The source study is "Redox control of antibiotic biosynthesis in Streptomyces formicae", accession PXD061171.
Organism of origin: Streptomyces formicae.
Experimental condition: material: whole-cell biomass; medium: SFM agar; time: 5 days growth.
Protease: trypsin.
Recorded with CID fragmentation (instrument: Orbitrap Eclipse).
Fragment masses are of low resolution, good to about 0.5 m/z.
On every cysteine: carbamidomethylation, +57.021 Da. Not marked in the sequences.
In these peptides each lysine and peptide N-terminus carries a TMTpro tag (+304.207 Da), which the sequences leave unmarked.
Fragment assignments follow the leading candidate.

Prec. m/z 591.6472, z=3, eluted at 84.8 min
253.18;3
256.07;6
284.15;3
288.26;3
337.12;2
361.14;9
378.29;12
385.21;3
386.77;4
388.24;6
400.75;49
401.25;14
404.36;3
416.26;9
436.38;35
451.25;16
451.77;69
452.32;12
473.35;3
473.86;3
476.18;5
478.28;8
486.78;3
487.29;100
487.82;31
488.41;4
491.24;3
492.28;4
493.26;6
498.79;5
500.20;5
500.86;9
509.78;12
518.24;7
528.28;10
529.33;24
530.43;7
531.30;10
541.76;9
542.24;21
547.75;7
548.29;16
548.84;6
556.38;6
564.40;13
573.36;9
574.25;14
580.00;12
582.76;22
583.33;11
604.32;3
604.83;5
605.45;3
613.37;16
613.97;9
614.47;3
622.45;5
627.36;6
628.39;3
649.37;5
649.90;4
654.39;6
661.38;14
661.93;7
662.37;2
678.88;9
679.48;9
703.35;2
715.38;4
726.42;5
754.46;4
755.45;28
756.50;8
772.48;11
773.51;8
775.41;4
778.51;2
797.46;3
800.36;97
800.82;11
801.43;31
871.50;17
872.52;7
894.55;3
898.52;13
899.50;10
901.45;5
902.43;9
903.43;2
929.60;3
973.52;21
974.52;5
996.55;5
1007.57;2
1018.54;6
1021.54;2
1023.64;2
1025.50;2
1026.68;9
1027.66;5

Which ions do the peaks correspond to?
y2 = 361.14, y3 = 476.18, y5 = 703.35, y6 = 800.36, y6++ = 400.75, y7 = 871.50, y7++ = 436.38, y8 = 1018.54, y8++ = 509.78, b2 = 493.26, b4 = 755.45, b5 = 902.43, b5++ = 451.77, b6 = 973.52, b6++ = 487.29, a3 = 564.40, b4 isotope = 756.50, y7 isotope = 872.52, b5 isotope = 903.43, b6 isotope = 974.52

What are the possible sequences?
{"STVYFAPNIDWR": "firm, 99%"}

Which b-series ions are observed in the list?
b2, b4, b5 and b6.

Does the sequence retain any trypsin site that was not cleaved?
None were missed.